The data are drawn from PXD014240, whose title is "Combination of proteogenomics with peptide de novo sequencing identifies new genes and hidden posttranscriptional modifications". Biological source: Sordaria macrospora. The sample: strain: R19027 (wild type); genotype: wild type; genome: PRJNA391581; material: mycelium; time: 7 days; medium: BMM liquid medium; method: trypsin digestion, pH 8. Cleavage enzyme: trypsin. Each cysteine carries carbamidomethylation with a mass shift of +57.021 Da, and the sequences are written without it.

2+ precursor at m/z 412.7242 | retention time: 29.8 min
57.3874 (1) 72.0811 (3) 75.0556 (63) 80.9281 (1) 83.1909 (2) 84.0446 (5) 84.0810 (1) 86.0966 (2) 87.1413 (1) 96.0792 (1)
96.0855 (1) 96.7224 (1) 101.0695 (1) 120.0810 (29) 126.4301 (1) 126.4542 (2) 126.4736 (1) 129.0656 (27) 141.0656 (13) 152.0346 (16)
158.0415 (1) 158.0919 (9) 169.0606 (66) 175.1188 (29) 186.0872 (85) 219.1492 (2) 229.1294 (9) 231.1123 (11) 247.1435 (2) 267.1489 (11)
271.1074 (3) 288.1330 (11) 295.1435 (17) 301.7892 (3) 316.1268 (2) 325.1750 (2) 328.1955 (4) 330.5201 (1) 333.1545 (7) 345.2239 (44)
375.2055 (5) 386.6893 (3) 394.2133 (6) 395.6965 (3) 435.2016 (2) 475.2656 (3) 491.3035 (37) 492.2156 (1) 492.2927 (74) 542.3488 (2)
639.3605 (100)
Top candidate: GQFFVAR
Certainty: secure
Mass error: -0.3 ppm
Explained intensity: 70%
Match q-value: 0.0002
Order not shown by the fragments: G1-Q2, V5-A6
Peak identities:
- 175.12: y1
- 345.22: y3
- 492.29: y4
- 639.36: y5
- 186.09: b2
- 333.15: b3
- 229.13: y2-NH3
- 328.20: y3-NH3
- 475.27: y4-NH3
- 169.06: b2-NH3
- 316.13: b3-NH3
- 158.09: a2
- 219.15: int FV-CO
- 247.14: int FV
- 267.15: int FF-CO
- 295.14: int FF
- 394.21: int FFV
- 72.08: imm V
- 84.04: imm Q-NH3
- 101.07: imm Q
- 120.08: imm F